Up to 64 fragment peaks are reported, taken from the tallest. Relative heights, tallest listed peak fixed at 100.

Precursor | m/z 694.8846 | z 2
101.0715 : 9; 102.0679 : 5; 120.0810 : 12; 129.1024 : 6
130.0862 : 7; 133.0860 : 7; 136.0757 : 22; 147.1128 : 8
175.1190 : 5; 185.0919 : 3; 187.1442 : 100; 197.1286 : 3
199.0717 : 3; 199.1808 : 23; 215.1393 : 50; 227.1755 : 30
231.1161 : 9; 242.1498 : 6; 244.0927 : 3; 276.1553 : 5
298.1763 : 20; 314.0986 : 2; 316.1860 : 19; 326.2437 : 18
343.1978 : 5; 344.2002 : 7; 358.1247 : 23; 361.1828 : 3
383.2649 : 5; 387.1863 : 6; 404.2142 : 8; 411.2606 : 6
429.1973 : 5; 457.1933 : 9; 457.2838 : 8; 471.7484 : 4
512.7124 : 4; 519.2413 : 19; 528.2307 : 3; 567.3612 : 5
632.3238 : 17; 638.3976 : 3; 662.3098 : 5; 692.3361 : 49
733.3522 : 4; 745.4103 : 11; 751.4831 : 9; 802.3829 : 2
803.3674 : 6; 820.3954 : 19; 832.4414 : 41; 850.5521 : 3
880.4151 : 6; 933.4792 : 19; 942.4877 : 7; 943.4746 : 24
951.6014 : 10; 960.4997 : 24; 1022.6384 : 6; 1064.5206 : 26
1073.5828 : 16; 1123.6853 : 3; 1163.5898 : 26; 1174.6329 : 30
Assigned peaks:
101.0715 → Imm-Q
129.1024 → y1-H2O
130.0862 → y1-NH3
147.1128 → y1
187.1442 → a2
197.1286 → b2-H2O
215.1393 → b2
242.1498 → int(LQ)
244.0927 → int(DQ)
276.1553 → y2
298.1763 → b3-H2O
316.1860 → b3
343.1978 → int(TLQ)
387.1863 → y3-NH3
404.2142 → y3
411.2606 → b4-H2O
471.7484 → y8-H2O²⁺
519.2413 → y4
632.3238 → y5
745.4103 → y6
832.4414 → y7
942.4877 → y8-H2O
943.4746 → y8-NH3
960.4997 → y8
1073.5828 → y9
1174.6329 → y10
Proposed peptide: TLTLQSLIDQEK
Reliability: confident
Mods: none
Chemical formula: C60H105N15O22
Calculated monoisotopic mass: 1387.7559 Da
Mass error: -0.9 ppm
Share of listed intensity explained: 53%
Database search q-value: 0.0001
Species: Synechocystis sp.
Neutral mass: 1387.755 Da
Stretches of unproven order: T1-L2
Another precursor seems to contribute: LIVMIQPSFGER (2+, m/z 695.38): y1 175.1190, b2 227.1755, b3 326.2437, y3 361.1828, b4 457.2838, y6 692.3361, y7 820.3954, y8 933.4792, y9 1064.5206, y10 1163.5898

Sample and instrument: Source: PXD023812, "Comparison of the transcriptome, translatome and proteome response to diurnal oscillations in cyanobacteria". In terms of species, the sample is from Synechocystis sp. PCC 6803 substr. GT-I. The study asks why oscillating transcription under day-night cycles does not translate into oscillating protein levels in cyanobacteria. Synechocystis sp. PCC 6803 was grown in a turbidostat photobioreactor under an artificial sinusoidal day-night light regime and sampled at five diurnal time points in duplicate. The runs are the shotgun proteomics layer of a transcriptome, translatome and proteome comparison. Conditions of this sample: strain: PCC 6803 substrain GT-I; material: cells; medium: BG-11; setting: turbidostat photobioreactor, artificial day-night light regime, 7% CO2. The digestion used trypsin. Measured on Q Exactive HF (HCD).